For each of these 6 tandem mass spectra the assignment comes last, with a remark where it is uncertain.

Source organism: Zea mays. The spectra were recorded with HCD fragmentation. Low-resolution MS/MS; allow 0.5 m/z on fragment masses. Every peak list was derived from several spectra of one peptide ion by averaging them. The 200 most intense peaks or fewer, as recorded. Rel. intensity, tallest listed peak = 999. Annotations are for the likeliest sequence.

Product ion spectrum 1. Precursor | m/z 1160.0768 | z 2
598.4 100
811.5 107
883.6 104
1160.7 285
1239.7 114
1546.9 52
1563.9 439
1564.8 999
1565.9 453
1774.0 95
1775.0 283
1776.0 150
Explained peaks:
811.5 → y7
1239.7 → y11
1546.9 → y14-H2O
1564.8 → y14
1565.9 → y14 iso1
1775.0 → y16
1776.0 → y16 iso1
First choice: QSQSNPLPVEEQ(deam)VATIYTGTR - 50%; or QSQSN(deam)PLPVEEQVATIYTGTR - 5%
Positional isomers that this scan does not fully resolve.

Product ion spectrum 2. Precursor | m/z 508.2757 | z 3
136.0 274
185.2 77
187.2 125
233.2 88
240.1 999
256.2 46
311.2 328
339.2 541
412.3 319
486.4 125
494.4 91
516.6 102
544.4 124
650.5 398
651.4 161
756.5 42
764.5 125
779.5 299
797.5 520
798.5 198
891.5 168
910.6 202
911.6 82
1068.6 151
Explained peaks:
240.1 → b2-NH3
339.2 → b3-NH3
412.3 → y3
494.4 → b5-H2O
650.5 → y5
651.4 → y5 iso1
779.5 → y6-H2O
797.5 → y6
798.5 → y6 iso1
910.6 → y7
911.6 → y7 iso1
1068.6 → y9
First choice: QQVVGTLFTHHQK - 90%
Theoretical neutral mass: 1521.8052 Da

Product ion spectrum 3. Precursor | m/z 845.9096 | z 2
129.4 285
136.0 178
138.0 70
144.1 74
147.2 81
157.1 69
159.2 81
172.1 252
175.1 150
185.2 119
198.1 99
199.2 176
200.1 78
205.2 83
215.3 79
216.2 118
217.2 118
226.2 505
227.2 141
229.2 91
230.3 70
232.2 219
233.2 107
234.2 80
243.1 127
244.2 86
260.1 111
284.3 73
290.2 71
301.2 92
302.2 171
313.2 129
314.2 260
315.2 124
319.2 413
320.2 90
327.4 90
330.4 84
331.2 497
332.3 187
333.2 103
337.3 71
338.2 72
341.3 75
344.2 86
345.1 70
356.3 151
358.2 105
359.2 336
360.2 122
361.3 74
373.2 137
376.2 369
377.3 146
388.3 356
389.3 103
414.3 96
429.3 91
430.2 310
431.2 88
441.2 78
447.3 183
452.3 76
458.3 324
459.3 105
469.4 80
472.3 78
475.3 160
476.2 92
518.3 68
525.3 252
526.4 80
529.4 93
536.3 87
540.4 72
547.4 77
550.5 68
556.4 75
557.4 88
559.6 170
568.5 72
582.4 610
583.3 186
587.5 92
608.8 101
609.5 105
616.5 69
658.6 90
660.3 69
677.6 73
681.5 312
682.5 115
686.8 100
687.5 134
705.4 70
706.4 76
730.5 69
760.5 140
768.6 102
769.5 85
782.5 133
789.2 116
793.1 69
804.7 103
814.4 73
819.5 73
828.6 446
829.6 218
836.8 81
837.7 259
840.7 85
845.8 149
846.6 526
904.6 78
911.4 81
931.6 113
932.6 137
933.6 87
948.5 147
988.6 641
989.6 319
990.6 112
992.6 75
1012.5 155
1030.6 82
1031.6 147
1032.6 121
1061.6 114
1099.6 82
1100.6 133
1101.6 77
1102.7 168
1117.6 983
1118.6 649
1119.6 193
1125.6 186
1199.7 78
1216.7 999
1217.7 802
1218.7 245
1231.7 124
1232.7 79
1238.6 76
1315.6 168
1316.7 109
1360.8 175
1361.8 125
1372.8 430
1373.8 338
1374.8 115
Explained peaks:
144.1 → a2
172.1 → b2
175.1 → y1
232.2 → y2
301.2 → b3-H2O
302.2 → b3-NH3
319.2 → b3
331.2 → y3
358.2 → b4-H2O
359.2 → b4-NH3
376.2 → b4
388.3 → y4
389.3 → y4 iso1
447.3 → a5
458.3 → b5-NH3
459.3 → b5-NH3 iso1
475.3 → b5
525.3 → y5
526.4 → y5 iso1
556.4 → b6-H2O
557.4 → b6-NH3
559.6 → y10++
582.4 → y6
583.3 → y6 iso1
608.8 → y11++
658.6 → y12++
681.5 → y7
682.5 → y7 iso1
730.5 → b14++
760.5 → y14++
789.2 → y15++
828.6 → y8
829.6 → y8 iso1
988.6 → y9
989.6 → y9 iso1
992.6 → b9-H2O
1099.6 → y10-H2O
1117.6 → y10
1118.6 → y10 iso1
1199.7 → y11-NH3
1216.7 → y11
1217.7 → y11 iso1
1315.6 → y12
1316.7 → y12 iso1
1360.8 → b13
1361.8 → b13 iso1
1372.8 → y13
1373.8 → y13 iso1
First choice: NGFGVVEC(cam)FVGHGVGR - 99%
Theoretical neutral mass: 1689.8046 Da

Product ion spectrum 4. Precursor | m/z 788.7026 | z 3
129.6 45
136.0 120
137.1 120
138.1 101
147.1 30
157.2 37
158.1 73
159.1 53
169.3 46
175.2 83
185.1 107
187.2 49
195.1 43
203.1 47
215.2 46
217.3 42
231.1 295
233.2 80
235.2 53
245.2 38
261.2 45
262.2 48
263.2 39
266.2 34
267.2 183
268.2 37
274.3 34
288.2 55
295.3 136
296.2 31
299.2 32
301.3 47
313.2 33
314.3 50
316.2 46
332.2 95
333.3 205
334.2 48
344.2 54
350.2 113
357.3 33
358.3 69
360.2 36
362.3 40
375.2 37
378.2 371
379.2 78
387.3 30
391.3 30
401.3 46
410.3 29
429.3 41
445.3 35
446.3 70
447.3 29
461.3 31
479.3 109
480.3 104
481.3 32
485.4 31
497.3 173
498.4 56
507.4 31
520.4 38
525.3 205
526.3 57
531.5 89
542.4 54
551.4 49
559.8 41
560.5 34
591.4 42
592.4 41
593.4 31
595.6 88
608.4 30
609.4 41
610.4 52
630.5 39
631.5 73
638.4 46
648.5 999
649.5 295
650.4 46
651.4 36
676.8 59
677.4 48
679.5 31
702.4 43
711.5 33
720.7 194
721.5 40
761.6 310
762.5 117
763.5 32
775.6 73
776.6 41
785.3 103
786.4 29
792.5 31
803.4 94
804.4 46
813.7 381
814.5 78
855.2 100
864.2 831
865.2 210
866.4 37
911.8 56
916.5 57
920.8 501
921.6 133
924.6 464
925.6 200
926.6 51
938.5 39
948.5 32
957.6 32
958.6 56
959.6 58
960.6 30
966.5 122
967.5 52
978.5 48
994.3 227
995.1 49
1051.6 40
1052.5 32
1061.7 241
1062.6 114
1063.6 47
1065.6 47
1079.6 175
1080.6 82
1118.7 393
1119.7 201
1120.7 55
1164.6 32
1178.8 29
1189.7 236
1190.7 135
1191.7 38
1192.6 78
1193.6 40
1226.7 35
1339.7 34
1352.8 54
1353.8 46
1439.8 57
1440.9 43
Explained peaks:
175.2 → y1
203.1 → a2
231.1 → b2
262.2 → y2
333.3 → y3
350.2 → a3
360.2 → b3-H2O
378.2 → b3
379.2 → b3 iso1
497.3 → a4
525.3 → b4
526.3 → b4 iso1
531.5 → y9++
551.4 → y5
595.6 → y11++
638.4 → b5
648.5 → y6
649.5 → y6 iso1
720.7 → y13++
761.6 → y7
762.5 → y7 iso1
785.3 → y14++
813.7 → y15++
855.2 → y16-H2O++
864.2 → y16++
920.8 → y17++
924.6 → y8
925.6 → y8 iso1
994.3 → y18++
1061.7 → y9
1062.6 → y9 iso1
1118.7 → y10
1119.7 → y10 iso1
1189.7 → y11
1190.7 → y11 iso1
1352.8 → y12
1353.8 → y12 iso1
1439.8 → y13
1440.9 → y13 iso1
First choice: N(deam)DFFITGESYAGHYIPAFASR - 99%
Theoretical neutral mass: 2363.0859 Da

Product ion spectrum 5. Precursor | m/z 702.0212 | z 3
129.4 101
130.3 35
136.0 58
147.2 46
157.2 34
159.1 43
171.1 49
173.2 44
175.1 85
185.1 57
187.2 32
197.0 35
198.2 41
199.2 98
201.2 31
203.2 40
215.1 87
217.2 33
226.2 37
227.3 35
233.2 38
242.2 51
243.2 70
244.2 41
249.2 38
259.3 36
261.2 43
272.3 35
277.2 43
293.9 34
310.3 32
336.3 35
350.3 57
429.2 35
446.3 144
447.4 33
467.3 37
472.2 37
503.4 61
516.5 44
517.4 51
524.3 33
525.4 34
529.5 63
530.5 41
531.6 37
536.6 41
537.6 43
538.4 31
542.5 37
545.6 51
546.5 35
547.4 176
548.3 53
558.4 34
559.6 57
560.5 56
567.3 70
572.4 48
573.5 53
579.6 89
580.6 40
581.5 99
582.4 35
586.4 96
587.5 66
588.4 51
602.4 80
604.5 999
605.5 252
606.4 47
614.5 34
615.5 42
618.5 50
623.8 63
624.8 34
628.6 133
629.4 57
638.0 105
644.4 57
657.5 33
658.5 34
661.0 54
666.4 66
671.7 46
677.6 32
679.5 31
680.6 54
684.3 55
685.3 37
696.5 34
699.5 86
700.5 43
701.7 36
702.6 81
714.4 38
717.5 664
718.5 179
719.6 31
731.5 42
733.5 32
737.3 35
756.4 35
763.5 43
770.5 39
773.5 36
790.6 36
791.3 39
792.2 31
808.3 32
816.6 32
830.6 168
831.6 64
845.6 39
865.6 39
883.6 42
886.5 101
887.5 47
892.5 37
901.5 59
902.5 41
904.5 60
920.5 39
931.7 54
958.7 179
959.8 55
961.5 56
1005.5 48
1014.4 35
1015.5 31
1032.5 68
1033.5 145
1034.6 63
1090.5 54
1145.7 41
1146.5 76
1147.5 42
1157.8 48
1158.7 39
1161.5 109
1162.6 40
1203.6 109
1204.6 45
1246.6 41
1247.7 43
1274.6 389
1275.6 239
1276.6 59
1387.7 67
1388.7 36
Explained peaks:
175.1 → y1
215.1 → a2
243.2 → b2
446.3 → y4
447.4 → y4 iso1
547.4 → y5
548.3 → y5 iso1
586.4 → y6-H2O
602.4 → b11++
604.5 → y6
605.5 → y6 iso1
638.0 → b12++
699.5 → y7-H2O
714.4 → b6
717.5 → y7
718.5 → y7 iso1
830.6 → y8
831.6 → y8 iso1
883.6 → y9-H2O
886.5 → b8
887.5 → b8 iso1
901.5 → y9
902.5 → y9 iso1
958.7 → y10
959.8 → y10 iso1
1033.5 → b9
1034.6 → b9 iso1
1146.5 → b10
1147.5 → b10 iso1
1203.6 → b11
1204.6 → b11 iso1
1274.6 → b12
1275.6 → b12 iso1
1387.7 → b13
1388.7 → b13 iso1
First choice: LESC(cam)SHGDFLGAILGTGITR - 99%
Theoretical neutral mass: 2103.0419 Da

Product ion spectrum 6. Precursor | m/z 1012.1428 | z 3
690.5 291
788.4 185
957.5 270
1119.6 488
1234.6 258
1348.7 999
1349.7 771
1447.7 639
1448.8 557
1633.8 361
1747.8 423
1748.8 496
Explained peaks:
690.5 → y5
1119.6 → y8
1234.6 → y9
1348.7 → y10
1349.7 → y10 iso1
1447.7 → y11
1448.8 → y11 iso1
1633.8 → y12
1747.8 → y13
1748.8 → y13 iso1
First choice: LIESSLMSPSEINWVNDYHEEVWEK - 90%
Theoretical neutral mass: 3033.4066 Da